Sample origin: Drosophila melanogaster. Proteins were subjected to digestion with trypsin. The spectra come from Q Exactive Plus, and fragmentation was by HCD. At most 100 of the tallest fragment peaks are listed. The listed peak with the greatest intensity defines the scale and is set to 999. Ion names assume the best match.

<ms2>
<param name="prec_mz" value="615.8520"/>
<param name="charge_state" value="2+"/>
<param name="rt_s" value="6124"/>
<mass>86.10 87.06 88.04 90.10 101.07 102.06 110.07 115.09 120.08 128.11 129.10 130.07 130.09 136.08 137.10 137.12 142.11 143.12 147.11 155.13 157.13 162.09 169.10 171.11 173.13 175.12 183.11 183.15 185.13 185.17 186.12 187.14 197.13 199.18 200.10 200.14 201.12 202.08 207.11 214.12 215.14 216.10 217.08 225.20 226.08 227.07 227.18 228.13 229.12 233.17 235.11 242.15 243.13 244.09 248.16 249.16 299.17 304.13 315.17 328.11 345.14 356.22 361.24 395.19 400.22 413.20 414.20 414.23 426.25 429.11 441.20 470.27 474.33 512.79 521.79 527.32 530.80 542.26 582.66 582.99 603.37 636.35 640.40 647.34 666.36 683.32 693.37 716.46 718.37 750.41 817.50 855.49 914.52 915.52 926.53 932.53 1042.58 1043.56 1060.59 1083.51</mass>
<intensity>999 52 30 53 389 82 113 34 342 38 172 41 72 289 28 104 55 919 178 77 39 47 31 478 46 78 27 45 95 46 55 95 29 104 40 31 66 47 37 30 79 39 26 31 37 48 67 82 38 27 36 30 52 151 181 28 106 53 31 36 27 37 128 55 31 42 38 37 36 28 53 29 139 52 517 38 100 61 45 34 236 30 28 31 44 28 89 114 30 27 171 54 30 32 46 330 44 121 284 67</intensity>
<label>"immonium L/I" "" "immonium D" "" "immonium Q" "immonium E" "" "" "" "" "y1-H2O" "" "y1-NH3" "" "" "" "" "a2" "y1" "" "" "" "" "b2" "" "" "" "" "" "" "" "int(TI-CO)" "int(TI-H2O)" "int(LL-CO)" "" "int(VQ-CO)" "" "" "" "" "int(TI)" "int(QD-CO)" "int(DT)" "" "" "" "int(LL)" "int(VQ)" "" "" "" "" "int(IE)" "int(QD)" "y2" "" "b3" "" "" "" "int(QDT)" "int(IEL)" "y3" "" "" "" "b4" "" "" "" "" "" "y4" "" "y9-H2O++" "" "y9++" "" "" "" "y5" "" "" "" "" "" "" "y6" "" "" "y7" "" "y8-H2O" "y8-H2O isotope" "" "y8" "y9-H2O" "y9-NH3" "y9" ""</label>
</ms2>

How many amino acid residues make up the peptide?
A total of 11 residues.

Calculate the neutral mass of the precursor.
That works out to 1229.689 Da: (m/z − 1.00728) × 2.

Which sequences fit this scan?
AVQDTIELLTK [firm, 99%]